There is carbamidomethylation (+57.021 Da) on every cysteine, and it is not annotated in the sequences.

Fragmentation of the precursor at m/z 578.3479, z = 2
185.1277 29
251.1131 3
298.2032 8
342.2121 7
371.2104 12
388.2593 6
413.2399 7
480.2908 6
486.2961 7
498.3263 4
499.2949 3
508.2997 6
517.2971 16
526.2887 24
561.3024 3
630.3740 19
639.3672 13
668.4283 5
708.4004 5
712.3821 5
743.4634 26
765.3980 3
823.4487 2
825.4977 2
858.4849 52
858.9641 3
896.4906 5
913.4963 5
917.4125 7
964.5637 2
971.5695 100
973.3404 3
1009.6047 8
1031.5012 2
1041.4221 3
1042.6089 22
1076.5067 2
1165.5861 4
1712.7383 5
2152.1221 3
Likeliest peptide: LALDLLEQLK 50% or LALDLLEQIK 50%
Mass alone cannot separate the I and L versions.
Ion assignments (top candidate): 185.1277 [b2+] | 298.2032 [b3+] | 388.2593 [y3+] | 413.2399 [b4+] | 486.2961 [y8++] | 499.2949 [y4-H2O+] | 508.2997 [b5-H2O+] | 517.2971 [y4+] | 630.3740 [y5+] | 743.4634 [y6+] | 858.4849 [y7+] | 896.4906 [b8+] | 971.5695 [y8+] | 1009.6047 [b9+] | 1042.6089 [y9+]

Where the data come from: The sample was obtained from Klebsiella pneumoniae subsp. pneumoniae KP5-1. Peptides were produced with trypsin as the protease. Run on TripleTOF 5600.